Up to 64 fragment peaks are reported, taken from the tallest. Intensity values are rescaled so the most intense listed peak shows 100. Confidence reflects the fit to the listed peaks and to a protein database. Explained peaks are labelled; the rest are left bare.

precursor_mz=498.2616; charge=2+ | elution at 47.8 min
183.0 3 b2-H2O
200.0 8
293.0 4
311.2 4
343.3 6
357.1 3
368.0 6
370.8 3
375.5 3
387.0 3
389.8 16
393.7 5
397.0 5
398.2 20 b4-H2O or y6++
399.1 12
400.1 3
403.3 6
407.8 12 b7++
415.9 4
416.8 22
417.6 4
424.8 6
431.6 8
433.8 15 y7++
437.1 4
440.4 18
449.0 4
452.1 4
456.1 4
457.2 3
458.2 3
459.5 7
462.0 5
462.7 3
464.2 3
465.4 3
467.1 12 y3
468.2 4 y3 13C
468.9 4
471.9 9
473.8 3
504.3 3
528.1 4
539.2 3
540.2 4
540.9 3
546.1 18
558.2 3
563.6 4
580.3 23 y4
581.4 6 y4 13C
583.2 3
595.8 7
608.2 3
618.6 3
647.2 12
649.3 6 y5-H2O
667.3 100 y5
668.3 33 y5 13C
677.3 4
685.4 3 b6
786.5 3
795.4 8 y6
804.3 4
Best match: [Acetyl]-SAKSIREY
Estimated probability: 99%
Matched intensity: 46%
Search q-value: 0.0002
Protein: Probable ATP-citrate synthase subunit 2 (SPAC22A12.16, O13907)
Protein positions: 2-9
Taxon: Schizosaccharomyces pombe
Order not shown by the fragments: none

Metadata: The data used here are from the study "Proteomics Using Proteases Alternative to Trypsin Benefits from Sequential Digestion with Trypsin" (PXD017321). Material from Schizosaccharomyces pombe OY26 was analysed. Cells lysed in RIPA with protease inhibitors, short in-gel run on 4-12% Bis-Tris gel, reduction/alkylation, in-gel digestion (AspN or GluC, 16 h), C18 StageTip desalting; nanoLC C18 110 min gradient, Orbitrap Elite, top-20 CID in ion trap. Conditions of this sample: strain: oy26; material: whole cell lysate; extract: in-gel digest with AspN. The protease here was Asp-N. Fragmentation was carried out by CID, with LTQ Orbitrap Elite as the instrument. Fragment masses are of low resolution, good to about 0.5 m/z.